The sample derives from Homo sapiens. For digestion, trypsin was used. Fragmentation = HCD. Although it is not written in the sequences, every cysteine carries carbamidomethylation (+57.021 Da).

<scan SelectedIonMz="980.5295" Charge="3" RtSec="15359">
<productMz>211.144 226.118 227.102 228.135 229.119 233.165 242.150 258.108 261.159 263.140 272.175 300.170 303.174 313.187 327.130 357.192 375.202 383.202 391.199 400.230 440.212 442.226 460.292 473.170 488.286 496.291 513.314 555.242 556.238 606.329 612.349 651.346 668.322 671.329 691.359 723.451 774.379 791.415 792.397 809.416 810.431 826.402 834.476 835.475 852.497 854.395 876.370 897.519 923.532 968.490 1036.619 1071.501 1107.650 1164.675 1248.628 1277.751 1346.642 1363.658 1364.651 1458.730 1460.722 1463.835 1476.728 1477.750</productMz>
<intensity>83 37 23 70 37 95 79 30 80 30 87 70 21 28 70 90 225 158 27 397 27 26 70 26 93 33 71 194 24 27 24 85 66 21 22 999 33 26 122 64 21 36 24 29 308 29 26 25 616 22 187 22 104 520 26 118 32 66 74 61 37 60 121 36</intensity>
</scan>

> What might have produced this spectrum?
* FLNLYGTPDNIDIWIGAIAEPLLPGAR (prob. 0.99)

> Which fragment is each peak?
211.144: PL internal, 226.118: PGA internal, 227.102: EP internal, 228.135: LN internal, 229.119: ID internal, 233.165: a2, 242.150: IGA internal, 261.159: b2, 272.175: IW-28 internal, 300.170: IW internal, 303.174: y3, 313.187: GAIA internal, 327.130: PDN internal, 357.192: b3-18, 375.202: b3, 383.202: y4-17, 391.199: NLY internal, 400.230: y4, 440.212: PDNI internal, 460.292: a4, 488.286: b4, 496.291: y5-17, 513.314: y5, 555.242: PDNID internal, 651.346: b5, 668.322: PDNIDI internal, 723.451: y7, 791.415: b7-18, 792.397: b7-17, 809.416: b7, 834.476: y8-18, 835.475: y8-17, 852.497: y8, 923.532: y9, 1036.619: y10, 1107.650: y11, 1164.675: y12, 1248.628: b11, 1277.751: y13, 1346.642: b12-17, 1363.658: b12, 1364.651: b12 iso1, 1458.730: b13-18, 1463.835: y14, 1476.728: b13

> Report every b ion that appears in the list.
b2, b3, b4, b5, b7, b11, b12 and b13.

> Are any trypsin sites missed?
None present.